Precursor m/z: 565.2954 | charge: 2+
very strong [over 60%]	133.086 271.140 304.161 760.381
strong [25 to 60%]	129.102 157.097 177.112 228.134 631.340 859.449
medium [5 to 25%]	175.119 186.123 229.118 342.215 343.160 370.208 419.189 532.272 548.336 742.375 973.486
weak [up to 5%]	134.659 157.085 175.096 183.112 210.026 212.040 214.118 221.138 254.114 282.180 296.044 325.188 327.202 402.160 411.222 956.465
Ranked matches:
* (carb)-LNVEVIDER (good, 90%)
Precursor mass error: -1.1 ppm; Share of listed intensity explained: 75%; Bonds covered: 8 of 8; Stretches of unproven order: none
Fragment assignments: 129.102 [a1] | 157.097 [b1] | 175.119 [y1] | 186.123 [internal-NV-CO] | 214.118 [internal-NV] | 229.118 [internal-VE] | 254.114 [b2-NH3] | 271.140 [b2] | 304.161 [y2] | 342.215 [a3] | 343.160 [internal-NVE] | 370.208 [b3] | 402.160 [y3-NH3] | 419.189 [y3] | 532.272 [y4] | 631.340 [y5] | 742.375 [y6-H2O] | 760.381 [y6] | 859.449 [y7] | 956.465 [y8-NH3] | 973.486 [y8]

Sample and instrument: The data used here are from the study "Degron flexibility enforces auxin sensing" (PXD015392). The sample under study is from Arabidopsis thaliana. Digestion enzyme: trypsin. Measurements were performed with Q Exactive Plus as the instrument.